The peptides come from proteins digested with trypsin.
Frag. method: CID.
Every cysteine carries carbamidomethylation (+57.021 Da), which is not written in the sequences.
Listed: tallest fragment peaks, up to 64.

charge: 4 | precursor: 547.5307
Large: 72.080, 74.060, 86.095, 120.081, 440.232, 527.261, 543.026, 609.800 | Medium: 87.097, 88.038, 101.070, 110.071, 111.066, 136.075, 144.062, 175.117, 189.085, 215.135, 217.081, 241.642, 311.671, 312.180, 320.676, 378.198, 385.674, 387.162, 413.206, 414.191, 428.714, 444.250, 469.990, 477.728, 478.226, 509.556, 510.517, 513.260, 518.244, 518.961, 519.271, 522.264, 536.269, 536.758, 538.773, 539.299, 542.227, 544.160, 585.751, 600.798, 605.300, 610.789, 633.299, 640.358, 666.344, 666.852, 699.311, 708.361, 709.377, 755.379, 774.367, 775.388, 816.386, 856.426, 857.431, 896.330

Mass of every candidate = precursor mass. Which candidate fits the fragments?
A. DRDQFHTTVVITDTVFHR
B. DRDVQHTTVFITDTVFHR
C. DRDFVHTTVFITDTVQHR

Choose C, DRDFVHTTVFITDTVQHR. b and y ions with a match: 3 for A, 3 for B and 17 for C.

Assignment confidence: near certain, 99%
What each peak is:
y1+	175.117
y2+	312.180
y3+	440.232
y4+	539.299
y5+	640.358
y5++	320.676
y6+	755.379
y6++	378.198
y7+	856.426
y7++	428.714
y12++	709.377
b3+	387.162
b5+	633.299
b9++	536.269
b10++	609.800
b11++	666.344
b13++	774.367
y5-H2O++	311.671
b8-H2O++	477.728
b8-NH3++	478.226
b9-H2O++	527.261
b10-H2O++	600.798
b12-NH3++	708.361
b14-NH3++	816.386
a1+	88.038
a5+	605.300
prec-H2O++++	543.026
int(TD-CO)	189.085
int(TD)	217.081
imm V	72.080
imm T	74.060
imm L/I	86.095
imm Q	101.070
imm H	110.071
imm F	120.081
imm L/I 13C	87.097